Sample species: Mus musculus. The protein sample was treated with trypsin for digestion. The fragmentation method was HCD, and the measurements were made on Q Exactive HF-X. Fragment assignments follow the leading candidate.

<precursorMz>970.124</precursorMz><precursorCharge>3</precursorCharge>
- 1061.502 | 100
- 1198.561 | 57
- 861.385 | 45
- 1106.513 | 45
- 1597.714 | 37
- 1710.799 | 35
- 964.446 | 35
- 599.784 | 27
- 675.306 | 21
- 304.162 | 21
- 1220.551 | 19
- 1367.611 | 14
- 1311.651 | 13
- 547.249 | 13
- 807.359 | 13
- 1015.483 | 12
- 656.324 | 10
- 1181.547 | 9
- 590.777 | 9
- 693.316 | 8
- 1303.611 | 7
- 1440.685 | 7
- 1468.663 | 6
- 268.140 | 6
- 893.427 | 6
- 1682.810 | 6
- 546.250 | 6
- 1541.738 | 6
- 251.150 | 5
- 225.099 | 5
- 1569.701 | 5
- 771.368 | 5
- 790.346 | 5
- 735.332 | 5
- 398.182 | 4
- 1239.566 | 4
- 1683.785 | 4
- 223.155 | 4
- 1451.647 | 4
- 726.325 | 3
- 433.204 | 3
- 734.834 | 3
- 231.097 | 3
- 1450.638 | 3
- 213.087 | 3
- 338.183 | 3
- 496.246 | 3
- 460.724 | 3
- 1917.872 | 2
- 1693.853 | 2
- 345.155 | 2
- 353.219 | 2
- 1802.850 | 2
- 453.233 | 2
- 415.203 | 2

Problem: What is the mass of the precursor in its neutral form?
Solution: The m/z less the proton mass (1.00728), all multiplied by 3, is 2907.350 Da.

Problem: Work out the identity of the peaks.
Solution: 213.087 int. TE-H2O, 223.155 int. LH-CO, 225.099 int. HS, 231.097 int. TE, 251.150 int. LH, 268.140 b2, 304.162 y2, 338.183 int. LHS, 398.182 b3-NH3, 415.203 b3, 433.204 y3, 460.724 b7++, 496.246 b8++, 546.250 b4, 547.249 y4, 590.777 y9-H2O++, 599.784 y9++, 656.324 y10++, 675.306 y5, 693.316 b5, 726.325 b13-NH3++, 734.834 b13++, 735.332 b13++ M+1, 771.368 y12++, 790.346 b6-NH3, 807.359 b6, 861.385 y6, 964.446 p-NH3+++, 1015.483 b18-H2O++, 1061.502 y8, 1106.513 b9, 1181.547 b20++, 1198.561 y9, 1220.551 b11, 1311.651 y10, 1367.611 b12, 1440.685 y11, 1450.638 b13-H2O, 1451.647 b13-NH3, 1468.663 b13, 1541.738 y12, 1597.714 b14, 1682.810 a15, 1710.799 b15, 1802.850 y15, 1917.872 y16

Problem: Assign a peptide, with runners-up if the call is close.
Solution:
* [Gln->pyro-Glu]-QRFMFNIADGGFTELHSLWQNEER [99%]

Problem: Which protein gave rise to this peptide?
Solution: Chromodomain-helicase-DNA-binding protein 4 (Chd4, Q6PDQ2), residues 1697 to 1720.

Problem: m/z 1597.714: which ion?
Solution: At m/z 1597.714: b14, corresponding to the first 14 residues (QRFMFNIADGGFTE), charge 1+.

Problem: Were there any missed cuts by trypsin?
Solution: Cleavage did not occur after R2; the total is 1.

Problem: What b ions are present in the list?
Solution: b2, b3, b4, b5, b6, b7, b8, b9, b11, b12, b13, b14, b15 and b20.